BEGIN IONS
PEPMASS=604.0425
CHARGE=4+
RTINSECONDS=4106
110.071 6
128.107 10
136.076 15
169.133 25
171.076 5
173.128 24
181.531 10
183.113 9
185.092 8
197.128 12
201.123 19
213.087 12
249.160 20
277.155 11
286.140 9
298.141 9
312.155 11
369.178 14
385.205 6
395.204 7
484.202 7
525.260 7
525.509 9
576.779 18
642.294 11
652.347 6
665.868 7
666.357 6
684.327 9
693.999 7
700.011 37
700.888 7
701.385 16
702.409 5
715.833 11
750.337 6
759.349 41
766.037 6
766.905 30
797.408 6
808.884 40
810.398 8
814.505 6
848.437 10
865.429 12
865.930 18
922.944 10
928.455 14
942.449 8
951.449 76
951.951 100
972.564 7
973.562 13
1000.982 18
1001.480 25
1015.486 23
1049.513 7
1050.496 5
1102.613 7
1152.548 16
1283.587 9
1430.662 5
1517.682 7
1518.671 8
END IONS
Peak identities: y3 395.20; y5 652.35; y7 928.46; y8 1015.49; y9 1152.55; y9(2+) 576.78; y10 1283.59; y10(2+) 642.29; y11 1430.66; y11(2+) 715.83; y12 1517.68; y12(2+) 759.35; y13(2+) 808.88; y14(2+) 865.43; y15(2+) 922.94; y16(2+) 951.45; y17(2+) 1000.98; y18(2+) 1049.51; y18(3+) 700.01; y18(4+) 525.26; b2 201.12; b7 684.33; b8 797.41; y12-H2O(2+) 750.34; y16-H2O(2+) 942.45; b2-H2O 183.11; b3-H2O 298.14; b18-NH3(2+) 1001.48; a2 173.13; int. PV-CO 169.13; int. DP-CO 185.09; int. PV 197.13; int. DP 213.09; int. GDI 286.14; int. DPV 312.16; int. DPVG 369.18; immonium H 110.07; immonium Y 136.08; y18(4+) iso1 525.51; y14(2+) iso1 865.93; y16(2+) iso1 951.95
Peptide: VTDPVGDIVSFMHSFEEKYGR
Match confidence: 99%
Modified residues: none
Theoretical neutral mass: 2412.1420 Da
Matched intensity: 77%
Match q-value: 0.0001
Taxon: Homo sapiens
Stretches of unproven order: V1-T2, F15-E16, E17-K18, Y19-R21

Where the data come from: The biological source of the sample is Homo sapiens. Recorded for this sample: strain: HAP1; material: cells; genotype: ADO knockout, transfected with JUNB-FLAG plasmid; health: chronic myelogenous leukemia derived cell line; treatment: non-targeting control siRNA; dose: 25 nM siRNA; medium: IMDM; extract: JUNB-FLAG immunoprecipitation (Flag-Trap), Arg-C digest. Spectra were recorded on Orbitrap Eclipse using HCD fragmentation.